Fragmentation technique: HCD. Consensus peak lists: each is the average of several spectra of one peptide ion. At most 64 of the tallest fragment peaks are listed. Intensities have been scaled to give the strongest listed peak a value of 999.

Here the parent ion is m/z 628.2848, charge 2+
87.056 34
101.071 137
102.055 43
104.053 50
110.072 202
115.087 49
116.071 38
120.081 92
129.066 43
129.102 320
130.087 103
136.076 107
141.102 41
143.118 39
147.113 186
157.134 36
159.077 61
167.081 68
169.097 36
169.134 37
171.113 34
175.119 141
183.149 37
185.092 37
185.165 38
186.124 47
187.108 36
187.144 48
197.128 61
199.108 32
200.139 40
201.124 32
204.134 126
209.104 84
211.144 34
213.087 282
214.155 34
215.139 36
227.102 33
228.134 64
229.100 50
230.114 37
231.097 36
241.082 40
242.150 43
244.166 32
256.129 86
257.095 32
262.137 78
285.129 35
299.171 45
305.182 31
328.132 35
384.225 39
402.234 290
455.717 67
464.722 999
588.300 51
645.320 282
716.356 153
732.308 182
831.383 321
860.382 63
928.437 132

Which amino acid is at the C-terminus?
Lysine (K)

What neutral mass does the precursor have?
From (m/z − 1.00728) × 2 we get 1254.555 Da.

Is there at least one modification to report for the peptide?
Yes, the peptide is modified: cyclised carbamidomethylation on C1 and deamidation on N5.

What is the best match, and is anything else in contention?
C(+39.99)LAPN(+0.98)AGGEPTGK (prob. 0.99)

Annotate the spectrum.
  147.11 y1
  204.13 y2
  305.18 y3
  402.23 y4
  588.30 y6
  645.32 y7
  716.36 y8
  831.38 y9
  928.44 y10
  464.72 y10^2+
  257.10 b2
  328.13 b3
  129.10 y1-H2O
  130.09 y1-NH3
  186.12 y2-H2O
  187.11 y2-NH3
  384.23 y4-H2O
  455.72 y10-H2O^2+
  229.10 a2
  101.07 int AG-CO
  129.07 int AG
  141.10 int AP-CO
  159.08 int TG
  169.10 int AP
  171.11 int PT-CO
  185.09 int PN(+0.98)-CO
  199.11 int PT
  213.09 int PN(+0.98)
  227.10 int EP
  256.13 int PTG
  102.06 E immonium

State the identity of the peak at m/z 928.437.
m/z 928.437 is due to y10, that is, the last 10 residues (PNAGGEPTGK), charge 1+.

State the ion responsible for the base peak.
m/z 464.722 is due to y10^2+, that is, the last 10 residues (PNAGGEPTGK), charge 2+.

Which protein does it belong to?
Superoxide dismutase [Fe] (sodB, P0AGD3), residues 80 to 92.